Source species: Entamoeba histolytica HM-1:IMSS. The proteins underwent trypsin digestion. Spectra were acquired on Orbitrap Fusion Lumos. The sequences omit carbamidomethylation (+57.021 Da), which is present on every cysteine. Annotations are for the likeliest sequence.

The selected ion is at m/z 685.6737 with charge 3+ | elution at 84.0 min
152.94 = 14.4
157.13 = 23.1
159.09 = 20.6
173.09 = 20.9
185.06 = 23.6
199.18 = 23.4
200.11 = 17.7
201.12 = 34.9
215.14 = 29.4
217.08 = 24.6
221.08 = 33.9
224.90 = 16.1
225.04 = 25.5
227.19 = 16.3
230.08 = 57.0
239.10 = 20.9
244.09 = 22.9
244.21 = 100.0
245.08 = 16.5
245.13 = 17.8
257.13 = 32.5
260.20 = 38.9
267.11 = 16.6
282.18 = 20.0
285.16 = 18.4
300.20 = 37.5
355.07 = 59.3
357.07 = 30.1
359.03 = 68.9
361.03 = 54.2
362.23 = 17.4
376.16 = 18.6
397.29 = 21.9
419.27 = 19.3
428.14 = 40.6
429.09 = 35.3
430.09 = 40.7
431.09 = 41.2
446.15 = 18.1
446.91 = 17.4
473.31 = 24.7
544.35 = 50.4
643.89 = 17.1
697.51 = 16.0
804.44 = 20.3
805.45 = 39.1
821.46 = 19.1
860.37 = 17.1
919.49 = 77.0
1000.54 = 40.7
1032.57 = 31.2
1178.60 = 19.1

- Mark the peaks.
  y2 260.20 | y4 473.31 | y5 544.35 | y7 805.45 | y8 919.49 | b2 230.08 | b4 446.15 | b4-18 428.14 | internal ANV 285.16 | internal NNF 376.16

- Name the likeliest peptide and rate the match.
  {"DNSEITAEYINNFANVIK": "firm"}

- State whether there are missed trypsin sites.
  Zero.

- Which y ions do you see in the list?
  y2, y4, y5, y7 and y8.